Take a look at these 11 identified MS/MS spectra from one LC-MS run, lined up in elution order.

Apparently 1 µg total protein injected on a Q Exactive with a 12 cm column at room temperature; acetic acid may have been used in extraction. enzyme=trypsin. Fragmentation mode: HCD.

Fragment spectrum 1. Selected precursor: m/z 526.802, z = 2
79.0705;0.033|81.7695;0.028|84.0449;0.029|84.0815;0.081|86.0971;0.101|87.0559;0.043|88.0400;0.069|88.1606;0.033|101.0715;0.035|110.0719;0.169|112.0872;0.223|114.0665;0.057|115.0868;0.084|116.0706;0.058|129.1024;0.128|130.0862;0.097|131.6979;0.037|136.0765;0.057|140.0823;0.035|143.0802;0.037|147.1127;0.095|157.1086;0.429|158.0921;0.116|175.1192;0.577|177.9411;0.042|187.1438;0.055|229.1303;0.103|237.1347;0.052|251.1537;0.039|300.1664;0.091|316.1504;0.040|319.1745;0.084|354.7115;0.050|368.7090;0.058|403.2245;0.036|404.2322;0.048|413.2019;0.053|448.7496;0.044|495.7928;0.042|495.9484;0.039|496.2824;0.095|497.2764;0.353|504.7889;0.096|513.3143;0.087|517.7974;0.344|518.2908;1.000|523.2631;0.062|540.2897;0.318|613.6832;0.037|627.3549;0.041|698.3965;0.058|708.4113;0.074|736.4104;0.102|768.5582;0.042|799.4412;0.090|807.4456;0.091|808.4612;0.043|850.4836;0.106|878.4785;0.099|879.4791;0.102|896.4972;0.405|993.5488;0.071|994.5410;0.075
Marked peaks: imm N at 87.0559, imm R-NH3 at 112.0872, internal-AA-CO at 115.0868, internal-AA at 143.0802, y1-H2O at 157.1086, y1-NH3 at 158.0921, y1 at 175.1192, y2-NH3 at 229.1303, b2-NH3 at 237.1347, y3-NH3 at 300.1664, b6^2+ at 319.1745, b7^2+ at 368.7090, b8^2+ at 404.2322, y9^2+ at 448.7496, y5-NH3 at 496.2824, y5 at 513.3143, precursor-H2O^2+ at 517.7974, precursor-NH3^2+ at 518.2908, b5-NH3 at 523.2631, b5 at 540.2897, y6 at 627.3549, y7 at 698.3965, a7 at 708.4113, b7 at 736.4104, y8 at 799.4412, b8 at 807.4456, a9 at 850.4836, b9 at 878.4785, y9-NH3 at 879.4791, y9 at 896.4972
Best match: RPTANPVAAR
Est. probability: 99%
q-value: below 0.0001

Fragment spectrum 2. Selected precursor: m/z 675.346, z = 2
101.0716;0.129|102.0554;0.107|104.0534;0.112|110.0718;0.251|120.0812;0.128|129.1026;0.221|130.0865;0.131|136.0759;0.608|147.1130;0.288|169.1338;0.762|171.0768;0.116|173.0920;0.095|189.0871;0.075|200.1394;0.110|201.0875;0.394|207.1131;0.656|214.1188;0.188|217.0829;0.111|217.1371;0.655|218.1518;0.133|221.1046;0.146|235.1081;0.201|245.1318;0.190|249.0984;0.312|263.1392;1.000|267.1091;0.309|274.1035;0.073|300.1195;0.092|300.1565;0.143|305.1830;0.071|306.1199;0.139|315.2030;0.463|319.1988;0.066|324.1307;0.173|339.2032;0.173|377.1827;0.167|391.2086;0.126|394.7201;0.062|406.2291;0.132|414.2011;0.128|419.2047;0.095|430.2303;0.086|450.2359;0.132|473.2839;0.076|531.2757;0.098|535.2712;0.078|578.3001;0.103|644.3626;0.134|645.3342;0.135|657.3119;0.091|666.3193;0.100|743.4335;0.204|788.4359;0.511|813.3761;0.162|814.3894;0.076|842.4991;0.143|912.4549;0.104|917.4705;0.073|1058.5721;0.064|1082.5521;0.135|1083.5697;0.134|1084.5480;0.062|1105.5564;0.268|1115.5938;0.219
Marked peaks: imm Q at 101.0716, imm E at 102.0554, imm M at 104.0534, y1-H2O at 129.1026, y1-NH3 at 130.0865, y1 at 147.1130, y2-H2O at 200.1394, a2 at 217.1371, y2 at 218.1518, b2 at 245.1318, y3 at 319.1988, internal-PIQ at 339.2032, y7^2+ at 394.7201, y4 at 450.2359, y5 at 578.3001, y7 at 788.4359, y8 at 917.4705, y10 at 1105.5564
Best match: LMSTEPIQMTAK
Est. probability: 99%
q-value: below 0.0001

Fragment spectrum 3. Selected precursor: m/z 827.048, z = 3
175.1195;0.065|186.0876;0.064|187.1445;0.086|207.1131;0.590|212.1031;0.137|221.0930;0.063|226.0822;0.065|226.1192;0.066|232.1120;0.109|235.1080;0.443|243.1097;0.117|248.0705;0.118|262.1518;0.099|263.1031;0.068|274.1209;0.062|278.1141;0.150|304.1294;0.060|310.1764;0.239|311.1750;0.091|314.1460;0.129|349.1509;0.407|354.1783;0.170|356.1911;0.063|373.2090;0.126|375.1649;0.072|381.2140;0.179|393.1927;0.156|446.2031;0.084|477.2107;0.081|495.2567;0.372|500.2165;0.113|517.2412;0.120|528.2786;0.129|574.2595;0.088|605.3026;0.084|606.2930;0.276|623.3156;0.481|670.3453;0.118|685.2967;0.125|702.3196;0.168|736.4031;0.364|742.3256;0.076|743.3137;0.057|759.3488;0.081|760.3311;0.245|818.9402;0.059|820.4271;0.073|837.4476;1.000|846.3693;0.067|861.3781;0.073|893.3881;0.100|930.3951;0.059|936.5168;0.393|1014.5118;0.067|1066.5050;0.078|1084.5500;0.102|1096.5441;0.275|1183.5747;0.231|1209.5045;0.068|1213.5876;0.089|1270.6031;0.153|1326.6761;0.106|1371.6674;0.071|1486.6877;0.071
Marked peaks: internal-GQ at 186.0876, a2 at 207.1131, internal-NP at 212.1031, internal-PAG at 226.1192, b2 at 235.1080, internal-QN at 243.1097, internal-SC(+57.02) at 248.0705, internal-FD at 263.1031, internal-YN at 278.1141, y2 at 310.1764, internal-QNA at 314.1460, b3 at 349.1509, internal-PAGQ at 354.1783, internal-IQN at 356.1911, internal-YNP at 375.1649, y3 at 381.2140, b4 at 446.2031, internal-QNAY at 477.2107, y4 at 495.2567, b5-NH3 at 500.2165, b5 at 517.2412, b6 at 574.2595, y5-NH3 at 606.2930, y5 at 623.3156, b7-NH3 at 685.2967, b7 at 702.3196, y6 at 736.4031, b8 at 759.3488, y7-NH3 at 820.4271, y7 at 837.4476, b9 at 846.3693, y8 at 936.5168, y9 at 1096.5441, y10 at 1183.5747, b12 at 1209.5045, y11 at 1270.6031, y12 at 1371.6674, y13 at 1486.6877
Best match: AYNPAGQGSFDTSSC(+57.02)VTIQNAYK
Est. probability: 99%
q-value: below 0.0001

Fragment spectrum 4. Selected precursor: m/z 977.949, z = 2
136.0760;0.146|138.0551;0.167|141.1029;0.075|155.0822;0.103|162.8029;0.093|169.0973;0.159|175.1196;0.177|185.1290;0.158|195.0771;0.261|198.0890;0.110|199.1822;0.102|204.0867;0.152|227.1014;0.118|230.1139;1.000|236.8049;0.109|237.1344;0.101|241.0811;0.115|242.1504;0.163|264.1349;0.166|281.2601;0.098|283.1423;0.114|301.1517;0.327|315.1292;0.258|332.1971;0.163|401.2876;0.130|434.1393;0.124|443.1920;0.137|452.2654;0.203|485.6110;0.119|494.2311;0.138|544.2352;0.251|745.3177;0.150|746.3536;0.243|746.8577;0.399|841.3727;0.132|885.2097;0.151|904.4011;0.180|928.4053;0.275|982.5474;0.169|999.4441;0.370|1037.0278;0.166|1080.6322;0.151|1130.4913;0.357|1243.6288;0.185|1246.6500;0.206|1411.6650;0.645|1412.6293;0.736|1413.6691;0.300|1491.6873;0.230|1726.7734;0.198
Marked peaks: b2 at 230.1139, b3-H2O at 283.1423, b3 at 301.1517, internal-AQD at 315.1292, internal-QAQD at 443.1920, b5 at 544.2352, y7 at 841.3727, y8 at 928.4053, y9 at 999.4441, y10 at 1130.4913, y13 at 1411.6650
Best match: TQAQDPALMASSMDFVDK
Est. probability: 90%
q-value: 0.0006

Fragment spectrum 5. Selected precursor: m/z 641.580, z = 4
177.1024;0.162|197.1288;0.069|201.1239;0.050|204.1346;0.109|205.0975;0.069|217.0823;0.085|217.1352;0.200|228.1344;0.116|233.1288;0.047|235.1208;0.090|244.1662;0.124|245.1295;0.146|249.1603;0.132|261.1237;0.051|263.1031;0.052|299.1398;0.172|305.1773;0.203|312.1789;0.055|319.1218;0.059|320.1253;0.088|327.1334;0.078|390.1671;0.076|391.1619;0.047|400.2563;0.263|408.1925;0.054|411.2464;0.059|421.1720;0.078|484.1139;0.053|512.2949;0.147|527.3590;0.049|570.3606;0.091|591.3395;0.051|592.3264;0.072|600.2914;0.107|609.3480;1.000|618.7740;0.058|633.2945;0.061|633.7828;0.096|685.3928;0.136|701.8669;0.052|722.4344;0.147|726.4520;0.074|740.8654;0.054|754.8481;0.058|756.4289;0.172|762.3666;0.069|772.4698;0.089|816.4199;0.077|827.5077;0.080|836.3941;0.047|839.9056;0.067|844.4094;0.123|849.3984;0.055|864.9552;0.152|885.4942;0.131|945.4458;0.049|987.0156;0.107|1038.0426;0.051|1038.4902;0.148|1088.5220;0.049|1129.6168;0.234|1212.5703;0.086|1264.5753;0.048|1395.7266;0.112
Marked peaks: b3 at 228.1344, y5^2+ at 305.1773, y2 at 312.1789, internal-GFD at 320.1253, internal-AGFD at 391.1619, internal-PFY at 408.1925, y3 at 411.2464, internal-GFDT at 421.1720, y4 at 512.2949, y5-H2O at 591.3395, y5-NH3 at 592.3264, internal-PHVHE at 600.2914, y5 at 609.3480, y6 at 722.4344, y13^2+ at 816.4199, b15^2+ at 839.9056, y14^2+ at 864.9552, y7 at 885.4942, y16^2+ at 987.0156, y9 at 1129.6168, y11 at 1395.7266
Best match: VAGFDTPFPHVHEPFYLPTVHR
Est. probability: 99%
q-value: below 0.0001

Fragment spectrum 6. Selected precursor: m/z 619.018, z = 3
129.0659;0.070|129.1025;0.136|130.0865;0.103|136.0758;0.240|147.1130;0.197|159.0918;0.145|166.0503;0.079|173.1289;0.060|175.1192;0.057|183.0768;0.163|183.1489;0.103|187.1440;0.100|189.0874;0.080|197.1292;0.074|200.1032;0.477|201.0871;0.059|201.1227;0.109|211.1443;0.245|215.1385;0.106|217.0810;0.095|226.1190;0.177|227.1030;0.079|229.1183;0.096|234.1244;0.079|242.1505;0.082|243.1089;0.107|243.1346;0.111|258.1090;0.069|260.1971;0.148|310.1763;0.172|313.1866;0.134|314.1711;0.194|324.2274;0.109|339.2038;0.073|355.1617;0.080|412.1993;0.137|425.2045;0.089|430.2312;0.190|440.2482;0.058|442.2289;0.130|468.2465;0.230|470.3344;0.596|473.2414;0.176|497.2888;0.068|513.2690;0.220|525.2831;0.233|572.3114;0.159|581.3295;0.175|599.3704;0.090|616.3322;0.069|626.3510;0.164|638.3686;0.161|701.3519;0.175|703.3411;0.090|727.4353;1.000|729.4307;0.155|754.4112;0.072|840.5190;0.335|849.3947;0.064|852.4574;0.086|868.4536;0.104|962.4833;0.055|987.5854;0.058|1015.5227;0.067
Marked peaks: internal-GA at 129.0659, y1-H2O at 129.1025, y1-NH3 at 130.0865, y1 at 147.1130, b2-NH3 at 183.0768, internal-PL-CO at 183.1489, y3^2+ at 187.1440, b2 at 200.1032, internal-EA at 201.0871, internal-PL at 211.1443, internal-IE-CO at 215.1385, internal-EP at 227.1030, internal-QI at 242.1505, internal-QN at 243.1089, internal-IE at 243.1346, internal-GAE at 258.1090, y2 at 260.1971, b3 at 313.1866, internal-IEA at 314.1711, internal-PLI at 324.2274, internal-GAEP at 355.1617, b4-NH3 at 425.2045, b4 at 442.2289, y4 at 470.3344, b5 at 513.2690, y5 at 599.3704, b6 at 626.3510, y7 at 727.4353, b7 at 754.4112, y8 at 840.5190, b8 at 868.4536, y9 at 987.5854, b9 at 1015.5227
Best match: AQIEAIQNFIGAEPLIK
Est. probability: 99%
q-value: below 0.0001

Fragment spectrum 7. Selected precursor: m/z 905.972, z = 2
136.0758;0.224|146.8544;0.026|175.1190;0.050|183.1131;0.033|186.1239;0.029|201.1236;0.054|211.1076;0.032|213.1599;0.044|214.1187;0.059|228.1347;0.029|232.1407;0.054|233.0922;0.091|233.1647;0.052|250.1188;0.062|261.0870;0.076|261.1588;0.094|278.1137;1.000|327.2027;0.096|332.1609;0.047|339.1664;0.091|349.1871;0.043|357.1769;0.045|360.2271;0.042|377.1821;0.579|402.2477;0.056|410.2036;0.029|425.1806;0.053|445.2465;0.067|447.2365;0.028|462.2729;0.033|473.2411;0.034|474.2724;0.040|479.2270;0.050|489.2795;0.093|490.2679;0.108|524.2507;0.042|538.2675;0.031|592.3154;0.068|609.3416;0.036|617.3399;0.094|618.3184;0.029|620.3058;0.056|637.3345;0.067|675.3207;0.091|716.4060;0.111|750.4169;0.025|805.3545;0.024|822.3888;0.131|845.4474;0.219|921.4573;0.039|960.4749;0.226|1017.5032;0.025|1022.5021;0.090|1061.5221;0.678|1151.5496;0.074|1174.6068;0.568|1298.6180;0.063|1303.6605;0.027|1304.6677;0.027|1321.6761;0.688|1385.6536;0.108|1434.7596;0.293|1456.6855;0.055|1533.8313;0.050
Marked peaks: imm Y at 136.0758, y1 at 175.1190, internal-NV-CO at 186.1239, internal-VL at 213.1599, internal-NV at 214.1187, internal-VQ at 228.1347, y2 at 232.1407, internal-LF-CO at 233.1647, a2 at 250.1188, b2-NH3 at 261.0870, internal-LF at 261.1588, b2 at 278.1137, internal-NVL at 327.2027, a3 at 349.1871, internal-VLF at 360.2271, b3 at 377.1821, y4 at 402.2477, a4 at 462.2729, b4-NH3 at 473.2411, internal-NVLF at 474.2724, y5 at 489.2795, b4 at 490.2679, a5 at 609.3416, y6 at 617.3399, b5-NH3 at 620.3058, b5 at 637.3345, y7 at 716.4060, b6 at 750.4169, y8 at 845.4474, y9 at 960.4749, y10 at 1061.5221, y11 at 1174.6068, y12-H2O at 1303.6605, y12-H2O 13C at 1304.6677, y12 at 1321.6761, y13 at 1434.7596, y14 at 1533.8313
Best match: YNVLFITDEVQSGLGR
Est. probability: 99%
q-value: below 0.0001
Another precursor seems to contribute: EVQASFETVFGGNWNK/2 at m/z 906.93, with b3 at 357.1769, y3 at 447.2365, y6 at 675.3207, y7 at 822.3888, y8 at 921.4573, y9 at 1022.5021, y10 at 1151.5496, y11 at 1298.6180, y12 at 1385.6536, y13 at 1456.6855

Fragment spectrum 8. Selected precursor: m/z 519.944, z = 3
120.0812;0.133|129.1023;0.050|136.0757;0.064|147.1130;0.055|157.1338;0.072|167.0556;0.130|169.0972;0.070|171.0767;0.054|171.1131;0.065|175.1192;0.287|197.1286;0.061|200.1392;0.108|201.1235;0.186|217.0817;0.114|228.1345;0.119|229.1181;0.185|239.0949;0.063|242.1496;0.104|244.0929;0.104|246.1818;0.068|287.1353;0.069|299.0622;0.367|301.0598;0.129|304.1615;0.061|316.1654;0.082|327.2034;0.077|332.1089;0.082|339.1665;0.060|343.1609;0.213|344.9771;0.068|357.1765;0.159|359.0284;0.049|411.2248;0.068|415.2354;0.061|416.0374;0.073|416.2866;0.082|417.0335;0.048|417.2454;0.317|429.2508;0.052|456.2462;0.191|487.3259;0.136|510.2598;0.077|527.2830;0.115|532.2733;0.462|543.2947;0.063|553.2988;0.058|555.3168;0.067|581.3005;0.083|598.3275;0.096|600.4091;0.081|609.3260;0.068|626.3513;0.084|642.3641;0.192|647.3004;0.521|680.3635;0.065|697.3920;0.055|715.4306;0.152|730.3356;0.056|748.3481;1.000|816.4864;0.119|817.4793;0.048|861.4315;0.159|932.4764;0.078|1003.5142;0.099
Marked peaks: internal-VA at 171.1131, y1 at 175.1192, internal-NL-CO at 200.1392, a2 at 201.1235, internal-TD at 217.0817, internal-NL at 228.1345, b2 at 229.1181, internal-VAA at 242.1496, internal-EN at 244.0929, y2-NH3 at 287.1353, y2 at 304.1615, internal-NLV at 327.2034, internal-TDD at 332.1089, internal-ENL-H2O at 339.1665, b3 at 343.1609, internal-ENL at 357.1765, y3 at 417.2454, b4 at 456.2462, y4 at 532.2733, b5 at 555.3168, b6-NH3 at 609.3260, b6 at 626.3513, y5 at 647.3004, b7-NH3 at 680.3635, b7 at 697.3920, y6-H2O at 730.3356, y6 at 748.3481, y7 at 861.4315, y8 at 932.4764, y9 at 1003.5142
Best match: VENLVAAITDDLER
Est. probability: 99%
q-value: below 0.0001
Another precursor seems to contribute: VPAFLNVTDIAGLVK/3 at m/z 519.64, with y1 at 147.1130, b2 at 197.1286, y2 at 246.1818, b4 at 415.2354, y4 at 416.2866, y5 at 487.3259, y6 at 600.4091, b6 at 642.3641, y7 at 715.4306, y8 at 816.4864

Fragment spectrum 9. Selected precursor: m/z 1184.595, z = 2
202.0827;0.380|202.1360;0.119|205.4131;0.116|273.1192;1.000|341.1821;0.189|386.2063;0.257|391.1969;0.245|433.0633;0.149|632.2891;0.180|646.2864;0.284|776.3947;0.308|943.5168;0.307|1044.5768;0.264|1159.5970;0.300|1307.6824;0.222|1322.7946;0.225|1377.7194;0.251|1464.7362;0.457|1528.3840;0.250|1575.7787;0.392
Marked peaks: b2 at 202.0827, b3 at 273.1192, b4 at 386.2063, internal-LYN at 391.1969, b6-NH3 at 646.2864, b7 at 776.3947, y9 at 943.5168, y10 at 1044.5768, y11 at 1159.5970, y13 at 1377.7194, y14 at 1464.7362, y15-NH3 at 1575.7787
Best match: SNALYNLQSAFDTAENQLGLAK
Est. probability: 90%
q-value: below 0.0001

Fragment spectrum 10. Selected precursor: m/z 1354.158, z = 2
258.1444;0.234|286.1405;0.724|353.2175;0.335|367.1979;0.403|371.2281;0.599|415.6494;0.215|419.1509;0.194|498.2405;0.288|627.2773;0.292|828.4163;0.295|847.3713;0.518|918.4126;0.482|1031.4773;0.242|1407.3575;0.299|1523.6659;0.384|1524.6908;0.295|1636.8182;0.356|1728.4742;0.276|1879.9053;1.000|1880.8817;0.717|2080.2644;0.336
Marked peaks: a3 at 258.1444, b3 at 286.1405, y3 at 367.1979, y4 at 498.2405, y5 at 627.2773, b9 at 828.4163, y7 at 847.3713, y8 at 918.4126, y9 at 1031.4773, y16 at 1879.9053
Best match: IDGIVDAGSPFIEFSQLAGYEMYGK
Est. probability: 90%
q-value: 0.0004

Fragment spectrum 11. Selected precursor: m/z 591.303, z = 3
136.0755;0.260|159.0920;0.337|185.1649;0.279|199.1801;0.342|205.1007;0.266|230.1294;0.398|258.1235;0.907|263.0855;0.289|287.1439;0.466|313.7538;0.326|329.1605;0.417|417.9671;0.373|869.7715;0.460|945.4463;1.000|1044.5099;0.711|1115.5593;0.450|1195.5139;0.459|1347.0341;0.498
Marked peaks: imm W at 159.0920, b2 at 287.1439, internal-AWA at 329.1605, y8 at 945.4463, y9 at 1044.5099, y10 at 1115.5593
Best match: (+42.01)-MIIAWAVSSFQDHPK
Est. probability: 90%
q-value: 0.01